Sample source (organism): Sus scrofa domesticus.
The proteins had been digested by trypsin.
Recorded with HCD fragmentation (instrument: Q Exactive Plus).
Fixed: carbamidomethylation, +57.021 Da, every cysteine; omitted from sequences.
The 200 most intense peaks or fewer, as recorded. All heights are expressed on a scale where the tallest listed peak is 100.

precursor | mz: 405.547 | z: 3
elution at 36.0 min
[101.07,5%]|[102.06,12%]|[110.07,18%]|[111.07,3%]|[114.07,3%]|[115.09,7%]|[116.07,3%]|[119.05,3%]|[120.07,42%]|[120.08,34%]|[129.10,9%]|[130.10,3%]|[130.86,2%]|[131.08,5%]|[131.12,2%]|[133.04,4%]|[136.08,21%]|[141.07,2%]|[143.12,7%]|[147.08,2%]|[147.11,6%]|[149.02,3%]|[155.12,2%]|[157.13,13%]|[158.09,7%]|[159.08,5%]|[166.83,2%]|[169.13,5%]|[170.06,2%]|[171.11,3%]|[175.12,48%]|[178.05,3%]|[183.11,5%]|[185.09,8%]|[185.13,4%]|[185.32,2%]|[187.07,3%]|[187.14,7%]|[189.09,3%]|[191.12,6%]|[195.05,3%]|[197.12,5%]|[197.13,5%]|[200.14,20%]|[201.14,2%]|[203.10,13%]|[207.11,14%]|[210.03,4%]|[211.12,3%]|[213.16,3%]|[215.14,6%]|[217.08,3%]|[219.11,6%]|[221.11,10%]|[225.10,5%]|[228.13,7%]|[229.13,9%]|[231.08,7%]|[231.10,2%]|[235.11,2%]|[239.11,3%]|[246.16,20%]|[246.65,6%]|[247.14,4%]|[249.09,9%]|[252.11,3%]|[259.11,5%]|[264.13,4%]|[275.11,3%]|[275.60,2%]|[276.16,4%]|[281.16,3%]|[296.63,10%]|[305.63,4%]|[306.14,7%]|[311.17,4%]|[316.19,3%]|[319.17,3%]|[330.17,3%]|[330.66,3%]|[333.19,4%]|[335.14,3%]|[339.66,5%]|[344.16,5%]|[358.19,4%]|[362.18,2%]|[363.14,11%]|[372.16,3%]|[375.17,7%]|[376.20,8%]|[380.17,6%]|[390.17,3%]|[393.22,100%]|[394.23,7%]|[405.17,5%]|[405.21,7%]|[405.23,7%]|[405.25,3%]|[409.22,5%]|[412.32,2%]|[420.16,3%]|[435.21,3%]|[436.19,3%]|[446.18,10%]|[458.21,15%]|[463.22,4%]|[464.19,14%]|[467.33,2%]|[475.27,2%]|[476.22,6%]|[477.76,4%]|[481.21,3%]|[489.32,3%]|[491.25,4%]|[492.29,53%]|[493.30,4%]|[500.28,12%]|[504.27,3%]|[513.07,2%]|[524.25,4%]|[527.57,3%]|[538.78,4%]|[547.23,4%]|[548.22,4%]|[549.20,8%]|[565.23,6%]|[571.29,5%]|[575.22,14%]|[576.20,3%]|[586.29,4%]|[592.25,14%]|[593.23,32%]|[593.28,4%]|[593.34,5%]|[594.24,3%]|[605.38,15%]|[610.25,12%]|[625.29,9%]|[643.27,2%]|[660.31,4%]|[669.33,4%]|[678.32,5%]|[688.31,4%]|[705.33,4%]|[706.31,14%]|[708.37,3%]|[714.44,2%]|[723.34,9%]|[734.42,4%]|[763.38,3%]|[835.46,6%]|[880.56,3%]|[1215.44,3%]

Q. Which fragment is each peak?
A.
m/z 393.22: y3
m/z 492.29: y4
m/z 175.12: y1
m/z 120.08: imm. F
m/z 593.23: b5-17
m/z 246.16: y2
m/z 110.07: imm. H
m/z 605.38: y5
m/z 706.31: b6-17
m/z 592.25: b5-18
m/z 464.19: b4-17
m/z 203.10: int. TE-28
m/z 102.06: imm. E
m/z 610.25: b5
m/z 363.14: b3-17
m/z 296.63: b5-18(2+)
m/z 723.34: b6
m/z 229.13: y2-17
m/z 376.20: y3-17
m/z 158.09: y1-17
m/z 394.23: y3 isotope
m/z 219.11: int. FA
m/z 246.65: y4(2+)
m/z 835.46: y7
m/z 380.17: b3
m/z 191.12: int. FA-28
m/z 101.07: a1
m/z 225.10: b2-18
m/z 197.12: y3(2+)
m/z 247.14: int. VF
m/z 734.42: y6
m/z 493.30: y4 isotope
m/z 705.33: b6-18
m/z 305.63: b5(2+)
m/z 477.76: y8-18(2+)
m/z 594.24: b5-17 isotope
m/z 213.16: int. IV
m/z 239.11: int. HT
m/z 252.11: int. NH
m/z 481.21: b4
m/z 211.12: int. HT-28
m/z 111.07: imm. H isotope
m/z 362.18: b6(2+)
m/z 231.10: int. TE
m/z 475.27: y4-17

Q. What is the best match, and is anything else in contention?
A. QNHTEIVFAR (prob. 0.99)

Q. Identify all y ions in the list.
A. y1, y2, y3, y4, y5, y6 and y7.

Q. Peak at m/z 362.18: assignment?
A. The ion b6(2+) gives the peak at m/z 362.18; it corresponds to the first 6 residues (QNHTEI), charge 2+.